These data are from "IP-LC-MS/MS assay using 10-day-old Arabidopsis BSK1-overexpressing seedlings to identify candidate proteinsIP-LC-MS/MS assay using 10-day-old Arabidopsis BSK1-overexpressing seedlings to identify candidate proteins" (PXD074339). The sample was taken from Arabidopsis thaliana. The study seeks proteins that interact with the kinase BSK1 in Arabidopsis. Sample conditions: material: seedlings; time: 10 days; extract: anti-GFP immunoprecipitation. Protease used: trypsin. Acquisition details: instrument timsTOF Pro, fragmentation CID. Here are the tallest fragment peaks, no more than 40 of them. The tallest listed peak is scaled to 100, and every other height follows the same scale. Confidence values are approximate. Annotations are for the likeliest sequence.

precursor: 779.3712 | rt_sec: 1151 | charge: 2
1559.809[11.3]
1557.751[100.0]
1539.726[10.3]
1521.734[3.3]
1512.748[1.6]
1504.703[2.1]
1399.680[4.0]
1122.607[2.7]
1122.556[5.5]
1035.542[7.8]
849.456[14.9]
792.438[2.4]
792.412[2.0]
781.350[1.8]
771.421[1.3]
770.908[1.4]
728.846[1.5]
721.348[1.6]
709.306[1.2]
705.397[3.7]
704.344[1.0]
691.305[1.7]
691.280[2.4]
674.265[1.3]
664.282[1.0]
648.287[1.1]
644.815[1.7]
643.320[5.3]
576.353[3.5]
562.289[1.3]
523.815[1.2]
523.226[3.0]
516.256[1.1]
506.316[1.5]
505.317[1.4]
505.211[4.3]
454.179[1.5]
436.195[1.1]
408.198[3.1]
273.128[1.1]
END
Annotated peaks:
y4: 505.317
y5 +A: 576.353
y6 +E: 705.397
y7 +S: 792.412
y8 +G: 849.456
y9 +W: 1035.542
y10 +S: 1122.556
y11++ +Y: 643.320
y12 +N: 1399.680
y13++ +G: 728.846
b3 +TGN: 273.128
b4 +Y: 436.195
b5 +S: 523.226
b6 +W: 709.306
b5-H2O: 505.211
b6-H2O: 691.280
precursor: 1557.751
Assignment: TGNYSWGSEATTRK
Estimated probability: 0.99
Mods: none
Molecular formula: C66H100N20O24
Backbone bonds with an ion: 10 of 13
Protein: Small ribosomal subunit protein eS8z (RPS8A, Q93VG5)
Location: 63-76
Protein's organism: Arabidopsis thaliana
Precursor neutral mass: 1556.728 Da
Order not shown by the fragments: T11-K14